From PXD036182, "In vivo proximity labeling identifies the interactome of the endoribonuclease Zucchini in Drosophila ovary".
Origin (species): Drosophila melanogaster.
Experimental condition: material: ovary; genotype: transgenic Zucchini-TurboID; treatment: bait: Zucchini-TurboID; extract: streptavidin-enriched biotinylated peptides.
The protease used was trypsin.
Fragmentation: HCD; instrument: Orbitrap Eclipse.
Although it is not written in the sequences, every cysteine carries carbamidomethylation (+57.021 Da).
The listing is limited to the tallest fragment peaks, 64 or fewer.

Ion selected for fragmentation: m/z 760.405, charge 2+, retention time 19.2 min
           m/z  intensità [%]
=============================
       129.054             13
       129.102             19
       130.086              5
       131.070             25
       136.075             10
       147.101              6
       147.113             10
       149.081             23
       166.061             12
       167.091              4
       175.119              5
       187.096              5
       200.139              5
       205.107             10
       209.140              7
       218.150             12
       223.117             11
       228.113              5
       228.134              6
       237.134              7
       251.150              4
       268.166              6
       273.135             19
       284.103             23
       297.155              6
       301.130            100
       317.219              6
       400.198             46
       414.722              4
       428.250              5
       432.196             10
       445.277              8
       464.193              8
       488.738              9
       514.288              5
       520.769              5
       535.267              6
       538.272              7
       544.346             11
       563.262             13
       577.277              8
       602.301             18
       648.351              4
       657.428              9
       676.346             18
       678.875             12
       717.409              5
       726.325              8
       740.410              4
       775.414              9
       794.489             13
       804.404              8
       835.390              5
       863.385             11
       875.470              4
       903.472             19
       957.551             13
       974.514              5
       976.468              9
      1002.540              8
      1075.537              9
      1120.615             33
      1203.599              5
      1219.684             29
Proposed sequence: YHVYYHLVQVAK
Estimated probability: 99%
Modified residues: none | Chemical formula: C74H106N18O17 | Calculated mass: 1518.7983 Da | Intensity explained: 67% | From protein: Eukaryotic translation initiation factor 3 subunit M (eIF3m, Q7JVI3) | Taxon: Drosophila melanogaster
Interpreted peaks: 129.10 -> y1-18, 130.09 -> y1-17, 136.08 -> imm. Y, 147.11 -> y1, 200.14 -> y2-18, 209.14 -> internal HV-28, 218.15 -> y2, 228.13 -> internal VQ, 237.13 -> internal HV, 251.15 -> internal HL, 273.14 -> a2, 301.13 -> b2, 317.22 -> y3, 400.20 -> b3, 428.25 -> y4-17, 432.20 -> b6^2, 445.28 -> y4, 464.19 -> internal YYH, 488.74 -> b7^2, 535.27 -> a4, 538.27 -> b8^2, 544.35 -> y5, 563.26 -> b4, 577.28 -> internal YYHL, 602.30 -> b9^2, 657.43 -> y6, 678.88 -> y11^2, 726.33 -> b5, 794.49 -> y7, 835.39 -> a6, 863.39 -> b6, 957.55 -> y8, 976.47 -> b7, 1075.54 -> b8, 1120.62 -> y9, 1203.60 -> b9, 1219.68 -> y10